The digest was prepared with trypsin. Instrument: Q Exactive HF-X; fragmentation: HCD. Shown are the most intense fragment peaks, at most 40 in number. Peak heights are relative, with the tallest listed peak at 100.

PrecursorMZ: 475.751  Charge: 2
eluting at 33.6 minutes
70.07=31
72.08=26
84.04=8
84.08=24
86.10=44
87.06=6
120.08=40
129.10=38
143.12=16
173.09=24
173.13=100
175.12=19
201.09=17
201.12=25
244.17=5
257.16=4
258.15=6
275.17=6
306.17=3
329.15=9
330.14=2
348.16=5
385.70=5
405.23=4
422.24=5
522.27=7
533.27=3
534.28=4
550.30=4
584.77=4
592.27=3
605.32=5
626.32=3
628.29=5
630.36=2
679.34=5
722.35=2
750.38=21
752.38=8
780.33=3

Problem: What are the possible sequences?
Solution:
1) SLAEQFQK - near certain, 99%

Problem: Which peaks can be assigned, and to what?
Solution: 173.13 [a_2], 86.10 [imm. L/I], 120.08 [imm. F], 129.10 [y_1-18], 201.12 [b_2], 84.08 [imm. K-17], 173.09 [int. AE-28], 750.38 [y_6], 201.09 [int. AE], 329.15 [int. AEQ], 84.04 [imm. E-18], 258.15 [y_2-17], 275.17 [y_2], 679.34 [y_5], 422.24 [y_3], 244.17 [a_3], 550.30 [y_4], 257.16 [y_2-18], 533.27 [y_4-17]

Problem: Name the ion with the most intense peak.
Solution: Ion a_2 is the peak at m/z 173.13: the first 2 residues (SL), charge 1+, minus CO.

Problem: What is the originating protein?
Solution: Ubiquitin carboxyl-terminal hydrolase 54 (Usp54, Q8BL06), residues 1080 to 1087.